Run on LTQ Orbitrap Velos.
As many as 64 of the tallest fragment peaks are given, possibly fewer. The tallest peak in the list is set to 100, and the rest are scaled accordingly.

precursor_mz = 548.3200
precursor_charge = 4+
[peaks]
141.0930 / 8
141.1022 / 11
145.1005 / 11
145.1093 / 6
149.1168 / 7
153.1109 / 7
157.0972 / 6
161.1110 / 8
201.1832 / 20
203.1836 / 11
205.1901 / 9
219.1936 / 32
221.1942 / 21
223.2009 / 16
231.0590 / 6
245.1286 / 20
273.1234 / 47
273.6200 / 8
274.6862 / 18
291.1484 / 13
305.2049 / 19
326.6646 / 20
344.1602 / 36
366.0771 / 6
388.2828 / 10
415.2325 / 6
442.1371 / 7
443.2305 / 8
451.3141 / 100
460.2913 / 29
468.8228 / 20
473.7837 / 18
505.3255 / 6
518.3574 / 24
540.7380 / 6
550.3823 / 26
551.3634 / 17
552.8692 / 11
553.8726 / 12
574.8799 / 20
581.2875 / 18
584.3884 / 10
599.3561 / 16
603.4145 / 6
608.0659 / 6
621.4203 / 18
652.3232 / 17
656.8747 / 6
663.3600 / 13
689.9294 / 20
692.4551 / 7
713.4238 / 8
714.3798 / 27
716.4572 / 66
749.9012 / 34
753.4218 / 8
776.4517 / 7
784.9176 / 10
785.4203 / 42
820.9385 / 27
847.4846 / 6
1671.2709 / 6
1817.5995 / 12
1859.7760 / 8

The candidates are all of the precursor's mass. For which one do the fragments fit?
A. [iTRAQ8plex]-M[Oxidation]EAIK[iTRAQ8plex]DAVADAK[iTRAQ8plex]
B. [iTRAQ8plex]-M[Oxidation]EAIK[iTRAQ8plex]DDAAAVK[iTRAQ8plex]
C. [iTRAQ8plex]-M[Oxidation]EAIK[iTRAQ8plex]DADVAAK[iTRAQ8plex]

Answer: B

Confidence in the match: 0.99
Ion assignments: 451.31 (y(1)); 550.38 (y(2)); 581.29 (b(2)); 599.36 (b(5)^2+); 603.41 (y(3)-18); 621.42 (y(3)); 652.32 (b(3)); 656.87 (b(6)^2+); 663.36 (int. K[iTRAQ8plex]DD); 692.46 (y(4)); 713.42 (y(8)^2+); 714.38 (b(7)^2+); 749.90 (b(8)^2+); 776.45 (int. IK[iTRAQ8plex]DD); 785.42 (b(9)^2+); 820.94 (b(10)^2+)